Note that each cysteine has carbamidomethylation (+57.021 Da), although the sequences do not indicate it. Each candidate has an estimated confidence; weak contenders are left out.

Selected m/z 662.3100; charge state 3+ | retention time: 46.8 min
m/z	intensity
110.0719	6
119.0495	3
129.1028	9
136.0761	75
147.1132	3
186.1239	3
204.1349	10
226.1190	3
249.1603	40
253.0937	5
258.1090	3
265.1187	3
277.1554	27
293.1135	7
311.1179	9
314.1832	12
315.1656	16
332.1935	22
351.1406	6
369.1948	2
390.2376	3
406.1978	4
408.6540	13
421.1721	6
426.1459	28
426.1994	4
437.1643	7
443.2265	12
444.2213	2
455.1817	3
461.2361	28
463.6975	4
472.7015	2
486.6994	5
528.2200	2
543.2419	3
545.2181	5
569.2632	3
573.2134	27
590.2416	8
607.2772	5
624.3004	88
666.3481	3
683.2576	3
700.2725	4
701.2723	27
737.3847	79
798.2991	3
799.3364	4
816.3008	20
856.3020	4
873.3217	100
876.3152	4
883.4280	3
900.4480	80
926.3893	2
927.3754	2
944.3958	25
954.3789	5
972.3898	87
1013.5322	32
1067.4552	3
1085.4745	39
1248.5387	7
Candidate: (ac)-MHDFQDGVLYLYEQGK
Probability correct: 99%
Mods: acetylation on the N-terminus; Molecular formula: C90H129N21O28S; Calculated monoisotopic mass: 1983.9037 Da; Mass error: +2.3 ppm; Intensity explained: 95%; Taxon: Homo sapiens; Order not fixed by the main ion series: M1-H2
Fragment assignments: b7 at 873.3217, y5 at 624.3004, b8 at 972.3898, y7 at 900.4480, y6 at 737.3847, imm Y at 136.0761, int(LY-CO) at 249.1603, b9 at 1085.4745, y8 at 1013.5322, b3 at 426.1459, y4 at 461.2361, int(LY) at 277.1554, b4 at 573.2134, b5 at 701.2723, a8 at 944.3958, y3 at 332.1935, b6 at 816.3008, y3-NH3 at 315.1656, b6 2+ at 408.6540, y4-H2O at 443.2265, y3-H2O at 314.1832, y2 at 204.1349, y1-H2O at 129.1028, b2 at 311.1179, b7 2+ at 437.1643, b10 at 1248.5387, int(YE) at 293.1135, int(YEQ) at 421.1721, imm H at 110.0719, b5 2+ at 351.1406, b8-H2O at 954.3789, b8 2+ at 486.6994, a4 at 545.2181, int(HD) at 253.0937, y5-NH3 at 607.2772, b7-NH3 at 856.3020, int(LYE) at 406.1978, int(EQ) at 258.1090, b9-H2O at 1067.4552, int(LYL) at 390.2376, y7-NH3 at 883.4280, b9 2+ at 543.2419, int(YE-CO) at 265.1187, b5-H2O at 683.2576, int(YLYE) at 569.2632, y1 at 147.1132, y2-H2O at 186.1239, int(HDFQ) at 528.2200, y6 2+ at 369.1948

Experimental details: In terms of species, the sample is from Homo sapiens. Fragmentation used: HCD.